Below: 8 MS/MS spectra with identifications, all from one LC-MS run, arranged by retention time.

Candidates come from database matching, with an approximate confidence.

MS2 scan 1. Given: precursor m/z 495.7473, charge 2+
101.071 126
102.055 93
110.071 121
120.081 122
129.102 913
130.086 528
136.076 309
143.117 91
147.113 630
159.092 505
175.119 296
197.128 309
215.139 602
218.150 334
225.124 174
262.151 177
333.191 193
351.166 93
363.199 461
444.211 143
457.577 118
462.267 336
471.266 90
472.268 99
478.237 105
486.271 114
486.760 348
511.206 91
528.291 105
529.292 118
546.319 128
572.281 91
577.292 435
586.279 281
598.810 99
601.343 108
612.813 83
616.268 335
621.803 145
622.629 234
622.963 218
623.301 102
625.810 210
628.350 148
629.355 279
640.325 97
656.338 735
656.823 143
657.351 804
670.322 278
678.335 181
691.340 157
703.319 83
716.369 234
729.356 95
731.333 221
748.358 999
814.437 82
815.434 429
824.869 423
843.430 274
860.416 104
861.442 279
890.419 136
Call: ELGNDVTSR 0.99
Assignments:
101.071 126 ?
102.055 93 a(1)
110.071 121 ?
120.081 122 ?
129.102 913 ?
130.086 528 ?
136.076 309 ?
143.117 91 ?
147.113 630 ?
159.092 505 ?
175.119 296 y(1)
197.128 309 ?
215.139 602 a(2)
218.150 334 ?
225.124 174 b(2)-H2O
262.151 177 y(2)
333.191 193 ?
351.166 93 ?
363.199 461 y(3)
444.211 143 ?
457.577 118 ?
462.267 336 y(4)
471.266 90 ?
472.268 99 ?
478.237 105 ?
486.271 114 ?
486.760 348 ?
511.206 91 ?
528.291 105 ?
529.292 118 ?
546.319 128 ?
572.281 91 ?
577.292 435 y(5)
586.279 281 ?
598.810 99 ?
601.343 108 ?
612.813 83 ?
616.268 335 ?
621.803 145 ?
622.629 234 ?
622.963 218 ?
623.301 102 ?
625.810 210 ?
628.350 148 ?
629.355 279 ?
640.325 97 ?
656.338 735 ?
656.823 143 ?
657.351 804 ?
670.322 278 ?
678.335 181 ?
691.340 157 y(6)
703.319 83 ?
716.369 234 ?
729.356 95 ?
731.333 221 y(7)-NH3
748.358 999 y(7)
814.437 82 ?
815.434 429 ?
824.869 423 ?
843.430 274 y(8)-H2O
860.416 104 ?
861.442 279 y(8)
890.419 136 ?

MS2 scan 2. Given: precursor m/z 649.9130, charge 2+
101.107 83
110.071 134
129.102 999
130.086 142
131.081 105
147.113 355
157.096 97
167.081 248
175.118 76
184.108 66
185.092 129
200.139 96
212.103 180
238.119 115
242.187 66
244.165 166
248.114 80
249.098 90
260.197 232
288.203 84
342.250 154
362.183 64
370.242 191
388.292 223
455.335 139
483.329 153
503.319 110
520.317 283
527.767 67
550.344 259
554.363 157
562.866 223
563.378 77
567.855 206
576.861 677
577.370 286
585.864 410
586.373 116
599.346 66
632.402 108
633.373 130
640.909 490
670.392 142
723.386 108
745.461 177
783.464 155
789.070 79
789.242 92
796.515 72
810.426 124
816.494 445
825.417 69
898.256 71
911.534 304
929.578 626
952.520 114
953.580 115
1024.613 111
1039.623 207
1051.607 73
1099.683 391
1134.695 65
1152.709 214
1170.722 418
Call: KAQEAKKAAILK 0.90
Assignments:
101.107 83 a(1)
110.071 134 ?
129.102 999 y(1)-H2O
130.086 142 y(1)-NH3
131.081 105 ?
147.113 355 y(1)
157.096 97 ?
167.081 248 ?
175.118 76 ?
184.108 66 ?
185.092 129 ?
200.139 96 b(2)
212.103 180 ?
238.119 115 ?
242.187 66 y(2)-H2O
244.165 166 ?
248.114 80 ?
249.098 90 ?
260.197 232 y(2)
288.203 84 ?
342.250 154 ?
362.183 64 ?
370.242 191 ?
388.292 223 ?
455.335 139 ?
483.329 153 ?
503.319 110 ?
520.317 283 b(10)++
527.767 67 ?
550.344 259 y(10)++
554.363 157 ?
562.866 223 ?
563.378 77 ?
567.855 206 b(11)-H2O++
576.861 677 b(11)++
577.370 286 ?
585.864 410 y(11)++
586.373 116 ?
599.346 66 ?
632.402 108 ?
633.373 130 ?
640.909 490 prec-H2O++
670.392 142 ?
723.386 108 ?
745.461 177 ?
783.464 155 ?
789.070 79 ?
789.242 92 ?
796.515 72 ?
810.426 124 ?
816.494 445 ?
825.417 69 ?
898.256 71 ?
911.534 304 ?
929.578 626 ?
952.520 114 ?
953.580 115 ?
1024.613 111 ?
1039.623 207 b(10)
1051.607 73 ?
1099.683 391 y(10)
1134.695 65 b(11)-H2O
1152.709 214 b(11)
1170.722 418 y(11)

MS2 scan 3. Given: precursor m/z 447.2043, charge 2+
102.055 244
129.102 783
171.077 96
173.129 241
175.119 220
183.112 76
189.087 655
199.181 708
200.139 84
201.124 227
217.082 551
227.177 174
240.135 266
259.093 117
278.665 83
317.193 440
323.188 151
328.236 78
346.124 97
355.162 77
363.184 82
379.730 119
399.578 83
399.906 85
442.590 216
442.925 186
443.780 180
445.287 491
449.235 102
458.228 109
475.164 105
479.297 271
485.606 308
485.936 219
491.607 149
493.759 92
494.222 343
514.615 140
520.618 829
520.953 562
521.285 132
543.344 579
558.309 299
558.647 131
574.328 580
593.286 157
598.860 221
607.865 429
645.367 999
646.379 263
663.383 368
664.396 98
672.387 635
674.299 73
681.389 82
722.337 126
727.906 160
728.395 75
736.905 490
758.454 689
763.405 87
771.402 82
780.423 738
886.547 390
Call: GNEVMMGR 0.90
Assignments:
102.055 244 Imm-E
129.102 783 ?
171.077 96 ?
173.129 241 ?
175.119 220 y(1)
183.112 76 ?
189.087 655 ?
199.181 708 ?
200.139 84 ?
201.124 227 ?
217.082 551 ?
227.177 174 ?
240.135 266 ?
259.093 117 ?
278.665 83 ?
317.193 440 ?
323.188 151 ?
328.236 78 ?
346.124 97 ?
355.162 77 ?
363.184 82 y(3)
379.730 119 ?
399.578 83 ?
399.906 85 ?
442.590 216 ?
442.925 186 ?
443.780 180 ?
445.287 491 ?
449.235 102 ?
458.228 109 ?
475.164 105 ?
479.297 271 ?
485.606 308 ?
485.936 219 ?
491.607 149 ?
493.759 92 ?
494.222 343 y(4)
514.615 140 ?
520.618 829 ?
520.953 562 ?
521.285 132 ?
543.344 579 ?
558.309 299 ?
558.647 131 ?
574.328 580 ?
593.286 157 y(5)
598.860 221 ?
607.865 429 ?
645.367 999 ?
646.379 263 ?
663.383 368 ?
664.396 98 ?
672.387 635 ?
674.299 73 ?
681.389 82 ?
722.337 126 y(6)
727.906 160 ?
728.395 75 ?
736.905 490 ?
758.454 689 ?
763.405 87 ?
771.402 82 ?
780.423 738 ?
886.547 390 ?
Likely interfering peptide: ILSEEEKAKLAEKAAR, charge 4, m/z 447.26; its peaks: b(2) 227.177, y(3) 317.193, y(4) 445.287, y(6) 645.367, y(7) 758.454, y(8) 886.547

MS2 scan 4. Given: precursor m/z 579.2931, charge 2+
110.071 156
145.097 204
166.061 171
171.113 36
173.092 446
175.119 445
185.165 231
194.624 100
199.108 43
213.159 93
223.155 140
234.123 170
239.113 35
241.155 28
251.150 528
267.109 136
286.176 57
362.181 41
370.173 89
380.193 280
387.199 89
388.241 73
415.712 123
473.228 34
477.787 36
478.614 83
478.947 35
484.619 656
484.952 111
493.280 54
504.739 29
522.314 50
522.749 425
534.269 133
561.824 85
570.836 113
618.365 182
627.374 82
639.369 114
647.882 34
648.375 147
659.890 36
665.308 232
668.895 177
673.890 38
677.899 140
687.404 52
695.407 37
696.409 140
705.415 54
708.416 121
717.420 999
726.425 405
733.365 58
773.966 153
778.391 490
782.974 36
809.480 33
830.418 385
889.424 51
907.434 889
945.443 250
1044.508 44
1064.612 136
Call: LHELMFPDR 0.99
Assignments:
110.071 156 Imm-H
145.097 204 ?
166.061 171 ?
171.113 36 ?
173.092 446 ?
175.119 445 y(1)
185.165 231 ?
194.624 100 ?
199.108 43 ?
213.159 93 ?
223.155 140 a(2)
234.123 170 ?
239.113 35 ?
241.155 28 ?
251.150 528 b(2)
267.109 136 ?
286.176 57 ?
362.181 41 b(3)-H2O
370.173 89 y(3)-NH3
380.193 280 b(3)
387.199 89 y(3)
388.241 73 ?
415.712 123 ?
473.228 34 ?
477.787 36 ?
478.614 83 ?
478.947 35 ?
484.619 656 ?
484.952 111 ?
493.280 54 b(4)
504.739 29 ?
522.314 50 ?
522.749 425 y(8)++
534.269 133 y(4)
561.824 85 ?
570.836 113 ?
618.365 182 ?
627.374 82 ?
639.369 114 ?
647.882 34 ?
648.375 147 ?
659.890 36 ?
665.308 232 y(5)
668.895 177 ?
673.890 38 ?
677.899 140 ?
687.404 52 ?
695.407 37 ?
696.409 140 ?
705.415 54 ?
708.416 121 ?
717.420 999 ?
726.425 405 ?
733.365 58 ?
773.966 153 ?
778.391 490 y(6)
782.974 36 ?
809.480 33 ?
830.418 385 ?
889.424 51 y(7)-H2O
907.434 889 y(7)
945.443 250 ?
1044.508 44 ?
1064.612 136 ?
Likely interfering peptide: LVDPDCQLVR, charge 2, m/z 579.30; its peaks: b(2) 213.159, y(6) 733.365, y(7) 830.418, y(8) 945.443, y(9) 1044.508

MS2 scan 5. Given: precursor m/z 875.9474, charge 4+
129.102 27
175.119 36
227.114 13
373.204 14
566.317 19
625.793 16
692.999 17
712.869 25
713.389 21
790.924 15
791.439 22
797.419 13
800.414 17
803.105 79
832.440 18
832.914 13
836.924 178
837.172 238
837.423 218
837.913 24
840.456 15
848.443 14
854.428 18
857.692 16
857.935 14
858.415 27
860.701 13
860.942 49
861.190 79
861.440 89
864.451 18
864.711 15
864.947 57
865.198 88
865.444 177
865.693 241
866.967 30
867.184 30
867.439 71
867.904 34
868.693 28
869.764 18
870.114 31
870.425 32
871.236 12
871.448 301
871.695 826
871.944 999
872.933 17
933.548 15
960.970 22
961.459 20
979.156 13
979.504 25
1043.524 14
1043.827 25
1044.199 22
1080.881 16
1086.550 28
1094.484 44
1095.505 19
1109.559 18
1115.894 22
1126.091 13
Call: SREVGTWYDRIQSVNERPPQPPRGELFMR 0.90
Assignments:
129.102 27 ?
175.119 36 y(1)
227.114 13 y(3)++
373.204 14 ?
566.317 19 y(4)
625.793 16 b(10)++
692.999 17 b(17)+++
712.869 25 y(12)++
713.389 21 ?
790.924 15 y(13)++
791.439 22 ?
797.419 13 ?
800.414 17 b(20)+++
803.105 79 y(20)+++
832.440 18 ?
832.914 13 ?
836.924 178 ?
837.172 238 ?
837.423 218 ?
837.913 24 ?
840.456 15 ?
848.443 14 ?
854.428 18 ?
857.692 16 ?
857.935 14 ?
858.415 27 ?
860.701 13 ?
860.942 49 ?
861.190 79 ?
861.440 89 ?
864.451 18 ?
864.711 15 ?
864.947 57 ?
865.198 88 ?
865.444 177 ?
865.693 241 ?
866.967 30 ?
867.184 30 ?
867.439 71 ?
867.904 34 ?
868.693 28 ?
869.764 18 ?
870.114 31 ?
870.425 32 ?
871.236 12 ?
871.448 301 prec-H2O++++
871.695 826 prec-NH3++++
871.944 999 prec-NH3++++ M+1
872.933 17 ?
933.548 15 ?
960.970 22 b(16)++
961.459 20 b(8)-H2O
979.156 13 b(25)+++
979.504 25 ?
1043.524 14 y(26)+++
1043.827 25 ?
1044.199 22 ?
1080.881 16 ?
1086.550 28 y(27)+++
1094.484 44 b(9)
1095.505 19 ?
1109.559 18 b(28)+++
1115.894 22 ?
1126.091 13 y(19)++

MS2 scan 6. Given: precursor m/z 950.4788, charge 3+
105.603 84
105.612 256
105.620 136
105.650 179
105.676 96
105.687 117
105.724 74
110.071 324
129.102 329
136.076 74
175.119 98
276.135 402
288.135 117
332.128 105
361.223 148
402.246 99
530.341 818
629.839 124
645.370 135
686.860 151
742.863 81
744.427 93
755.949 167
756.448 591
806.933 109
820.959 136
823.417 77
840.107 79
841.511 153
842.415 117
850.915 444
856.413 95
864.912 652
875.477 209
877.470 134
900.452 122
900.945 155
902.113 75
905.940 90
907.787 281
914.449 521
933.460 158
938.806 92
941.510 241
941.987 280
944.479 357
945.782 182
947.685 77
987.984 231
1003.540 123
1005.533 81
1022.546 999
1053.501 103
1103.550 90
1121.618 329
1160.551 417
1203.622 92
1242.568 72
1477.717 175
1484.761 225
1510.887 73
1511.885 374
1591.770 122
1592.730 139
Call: MAELGFRVVSNGTDNHVFMVDLRNK 0.90
Assignments:
105.603 84 ?
105.612 256 ?
105.620 136 ?
105.650 179 ?
105.676 96 ?
105.687 117 ?
105.724 74 ?
110.071 324 Imm-H
129.102 329 y(1)-H2O
136.076 74 ?
175.119 98 ?
276.135 402 ?
288.135 117 ?
332.128 105 b(3)
361.223 148 ?
402.246 99 ?
530.341 818 y(4)
629.839 124 y(10)++
645.370 135 y(5)
686.860 151 y(11)++
742.863 81 ?
744.427 93 ?
755.949 167 ?
756.448 591 ?
806.933 109 ?
820.959 136 ?
823.417 77 y(14)++
840.107 79 y(22)+++
841.511 153 ?
842.415 117 ?
850.915 444 ?
856.413 95 ?
864.912 652 b(16)++
875.477 209 y(7)
877.470 134 ?
900.452 122 ?
900.945 155 ?
902.113 75 ?
905.940 90 b(17)-NH3++
907.787 281 ?
914.449 521 b(17)++
933.460 158 ?
938.806 92 ?
941.510 241 ?
941.987 280 ?
944.479 357 prec-H2O+++
945.782 182 ?
947.685 77 ?
987.984 231 b(18)++
1003.540 123 b(9)
1005.533 81 y(8)-NH3
1022.546 999 y(8)
1053.501 103 b(19)++
1103.550 90 ?
1121.618 329 y(9)
1160.551 417 b(21)++
1203.622 92 ?
1242.568 72 ?
1477.717 175 b(14)
1484.761 225 ?
1510.887 73 ?
1511.885 374 ?
1591.770 122 b(15)
1592.730 139 ?

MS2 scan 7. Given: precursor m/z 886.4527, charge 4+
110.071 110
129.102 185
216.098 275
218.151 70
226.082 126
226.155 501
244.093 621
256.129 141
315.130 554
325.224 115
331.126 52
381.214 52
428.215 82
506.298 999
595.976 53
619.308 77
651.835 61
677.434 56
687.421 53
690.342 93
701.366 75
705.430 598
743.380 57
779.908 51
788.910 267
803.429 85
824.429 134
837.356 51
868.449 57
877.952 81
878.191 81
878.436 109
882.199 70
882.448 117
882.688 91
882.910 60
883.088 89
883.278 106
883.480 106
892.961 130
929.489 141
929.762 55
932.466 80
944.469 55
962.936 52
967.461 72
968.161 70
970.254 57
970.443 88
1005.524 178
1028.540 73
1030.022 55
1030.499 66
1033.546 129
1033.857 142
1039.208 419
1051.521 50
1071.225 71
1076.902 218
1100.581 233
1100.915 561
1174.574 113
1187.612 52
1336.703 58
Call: NEALTNDINALTKEKDELEVKNQELASANEAK 0.90
Assignments:
110.071 110 ?
129.102 185 y(1)-H2O
216.098 275 a(2)
218.151 70 y(2)
226.082 126 b(2)-H2O
226.155 501 ?
244.093 621 b(2)
256.129 141 ?
315.130 554 b(3)
325.224 115 ?
331.126 52 TND internal
381.214 52 ?
428.215 82 b(4)
506.298 999 ?
595.976 53 ?
619.308 77 y(6)
651.835 61 y(12)++
677.434 56 ?
687.421 53 ?
690.342 93 y(7)
701.366 75 y(13)++
705.430 598 ?
743.380 57 ?
779.908 51 ?
788.910 267 ?
803.429 85 y(8)
824.429 134 ?
837.356 51 ?
868.449 57 ?
877.952 81 y(16)-H2O++
878.191 81 ?
878.436 109 y(16)-NH3++
882.199 70 prec-NH3++++
882.448 117 prec-NH3++++ M+1
882.688 91 ?
882.910 60 ?
883.088 89 ?
883.278 106 ?
883.480 106 ?
892.961 130 ?
929.489 141 ?
929.762 55 ?
932.466 80 y(9)
944.469 55 y(17)++
962.936 52 ?
967.461 72 b(9)-H2O
968.161 70 ?
970.254 57 ?
970.443 88 ?
1005.524 178 y(27)+++
1028.540 73 ?
1030.022 55 ?
1030.499 66 ?
1033.546 129 ?
1033.857 142 ?
1039.208 419 y(28)+++
1051.521 50 ?
1071.225 71 ?
1076.902 218 y(29)+++
1100.581 233 y(30)+++
1100.915 561 y(30)+++ M+1
1174.574 113 y(11)
1187.612 52 y(21)++
1336.703 58 y(24)++

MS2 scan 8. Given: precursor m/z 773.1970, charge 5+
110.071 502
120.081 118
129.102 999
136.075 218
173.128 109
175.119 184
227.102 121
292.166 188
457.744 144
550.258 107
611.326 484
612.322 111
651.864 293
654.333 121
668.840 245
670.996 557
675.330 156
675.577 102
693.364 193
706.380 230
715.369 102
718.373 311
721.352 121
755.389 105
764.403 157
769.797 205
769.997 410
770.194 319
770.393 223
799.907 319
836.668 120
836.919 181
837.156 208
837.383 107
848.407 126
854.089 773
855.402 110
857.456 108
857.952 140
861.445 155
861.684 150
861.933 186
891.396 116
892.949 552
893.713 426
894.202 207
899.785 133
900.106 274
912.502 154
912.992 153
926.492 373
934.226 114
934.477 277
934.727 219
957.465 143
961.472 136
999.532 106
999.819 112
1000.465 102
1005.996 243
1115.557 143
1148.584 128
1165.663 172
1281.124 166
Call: KYKVSLFDALHPLSDHPEWYVDGLHPTEQGARR 0.90
Assignments:
110.071 502 Imm-H
120.081 118 Imm-F
129.102 999 ?
136.075 218 Imm-Y
173.128 109 ?
175.119 184 y(1)
227.102 121 PE internal
292.166 188 b(2)
457.744 144 y(8)++
550.258 107 PLSDH internal
611.326 484 y(11)++
612.322 111 ?
651.864 293 b(11)++
654.333 121 ?
668.840 245 y(12)++
670.996 557 y(17)+++
675.330 156 ?
675.577 102 ?
693.364 193 b(18)+++
706.380 230 ?
715.369 102 ?
718.373 311 y(13)++
721.352 121 ?
755.389 105 b(19)+++
764.403 157 ?
769.797 205 prec-NH3^5
769.997 410 prec-NH3^5 M+1
770.194 319 prec-NH3^5 M+2
770.393 223 prec-NH3^5 M+3
799.907 319 y(14)++
836.668 120 ?
836.919 181 ?
837.156 208 ?
837.383 107 ?
848.407 126 ?
854.089 773 y(22)+++
855.402 110 ?
857.456 108 ?
857.952 140 ?
861.445 155 ?
861.684 150 ?
861.933 186 ?
891.396 116 ?
892.949 552 y(15)++
893.713 426 ?
894.202 207 ?
899.785 133 ?
900.106 274 ?
912.502 154 ?
912.992 153 ?
926.492 373 b(16)++
934.226 114 ?
934.477 277 ?
934.727 219 ?
957.465 143 y(16)++
961.472 136 ?
999.532 106 ?
999.819 112 ?
1000.465 102 ?
1005.996 243 y(17)++
1115.557 143 ?
1148.584 128 ?
1165.663 172 b(10)
1281.124 166 ?

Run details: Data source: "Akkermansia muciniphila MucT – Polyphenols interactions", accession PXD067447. Species sampled: Akkermansia muciniphila ATCC BAA-835. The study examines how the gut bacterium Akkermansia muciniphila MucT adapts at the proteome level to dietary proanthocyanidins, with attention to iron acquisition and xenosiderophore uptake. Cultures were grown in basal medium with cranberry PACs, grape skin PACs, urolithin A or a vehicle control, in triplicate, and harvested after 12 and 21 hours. Sample details: strain: MucT (ATCC BAA-835); material: cells; medium: basal medium; treatment: vehicle control; time: 12 h. Protease: trypsin. The fragmentation method was HCD, and the measurements were made on Orbitrap Exploris 480.